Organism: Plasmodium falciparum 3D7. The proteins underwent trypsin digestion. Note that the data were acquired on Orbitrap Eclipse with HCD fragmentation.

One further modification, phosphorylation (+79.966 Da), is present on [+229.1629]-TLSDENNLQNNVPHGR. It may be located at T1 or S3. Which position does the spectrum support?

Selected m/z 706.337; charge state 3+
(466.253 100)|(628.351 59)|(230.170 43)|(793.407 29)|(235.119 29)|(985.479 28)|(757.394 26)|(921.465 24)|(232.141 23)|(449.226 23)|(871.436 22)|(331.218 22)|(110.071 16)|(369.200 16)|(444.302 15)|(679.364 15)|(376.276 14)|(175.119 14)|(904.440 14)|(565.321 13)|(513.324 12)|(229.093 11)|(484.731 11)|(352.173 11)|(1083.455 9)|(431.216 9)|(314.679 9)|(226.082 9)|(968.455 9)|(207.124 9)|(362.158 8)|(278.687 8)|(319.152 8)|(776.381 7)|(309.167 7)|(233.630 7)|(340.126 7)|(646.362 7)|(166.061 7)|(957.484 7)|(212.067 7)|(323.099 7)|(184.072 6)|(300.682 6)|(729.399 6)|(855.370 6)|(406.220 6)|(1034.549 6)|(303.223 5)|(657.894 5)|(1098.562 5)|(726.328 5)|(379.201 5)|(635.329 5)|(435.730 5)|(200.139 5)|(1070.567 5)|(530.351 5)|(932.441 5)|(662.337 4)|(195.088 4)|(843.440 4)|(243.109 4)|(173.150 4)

The site of modification is S3; the peptide is [+229.1629]-TLS[+79.9663]DENNLQNNVPHGR. S3 accounts for b1+ at 331.218 and b2+ at 444.302, which T1 cannot do.

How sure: 99%
Labelled peaks:
110.071	imm(H)
175.119	y1+
195.088	internal-HG
207.124	internal-PH-CO
229.093	internal-NN
230.170	cleaved tag
232.141	y2+
233.630	y4++
235.119	internal-PH
243.109	internal-QN
303.223	a1+
331.218	b1+
352.173	y3-NH3+
369.200	y3+
444.302	b2+
449.226	y4-NH3+
466.253	y4+
513.324	b3-H3PO4+
565.321	y5+
628.351	b4-H3PO4+
662.337	y6-NH3+
679.364	y6+
726.328	b4+
757.394	b5-H3PO4+
776.381	y7-NH3+
793.407	y7+
855.370	b5+
871.436	b6-H3PO4+
904.440	y8-NH3+
921.465	y8+
985.479	b7-H3PO4+
1034.549	y9+
1083.455	b7+
1098.562	b8-H3PO4+